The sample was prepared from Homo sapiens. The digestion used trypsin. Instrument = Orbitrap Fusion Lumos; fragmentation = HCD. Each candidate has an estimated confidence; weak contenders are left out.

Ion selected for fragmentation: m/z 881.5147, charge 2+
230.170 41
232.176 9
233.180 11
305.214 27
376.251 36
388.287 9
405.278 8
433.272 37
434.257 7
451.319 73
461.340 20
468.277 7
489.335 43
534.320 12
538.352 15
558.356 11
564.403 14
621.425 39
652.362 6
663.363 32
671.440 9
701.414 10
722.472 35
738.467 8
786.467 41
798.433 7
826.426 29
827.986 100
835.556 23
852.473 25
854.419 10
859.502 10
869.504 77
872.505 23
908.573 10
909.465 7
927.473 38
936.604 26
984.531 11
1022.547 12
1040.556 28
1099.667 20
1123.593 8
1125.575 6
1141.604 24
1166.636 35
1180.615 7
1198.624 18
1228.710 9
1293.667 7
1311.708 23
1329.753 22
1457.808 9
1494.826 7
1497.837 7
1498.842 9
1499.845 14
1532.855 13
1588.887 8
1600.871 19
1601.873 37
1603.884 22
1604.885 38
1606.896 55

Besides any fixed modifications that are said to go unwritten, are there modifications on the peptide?
Yes: a TMTpro tag on the N-terminus and a TMTpro tag on K10.

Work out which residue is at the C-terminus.
Lysine [K].

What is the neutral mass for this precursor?
1761.015 Da, where the mass equals 2 times (m/z − 1.00728).

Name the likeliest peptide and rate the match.
(+304.21)-QTEYTLTGLK(+304.21) - confident

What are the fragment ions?
y1 451.32 | y2 564.40 | y3 621.43 | y4 722.47 | y5 835.56 | y6 936.60 | y7 1099.67 | y8 1228.71 | y9 1329.75 | b1 433.27 | b2 534.32 | b3 663.36 | b4 826.43 | b5 927.47 | b6 1040.56 | b7 1141.60 | b8 1198.62 | b9 1311.71 | b5-H2O 909.47 | b6-H2O 1022.55 | b7-H2O 1123.59 | b8-H2O 1180.62 | a1 405.28 | a4 798.43 | prec-H2O++ 872.51 | intact tag 305.21
Another precursor seems to contribute: (+304.21)-EAFSDGITSVK(+304.21) (2+), giving b3 652.36 | y4 738.47 | b5 854.42 | y6 908.57 | b8 1125.58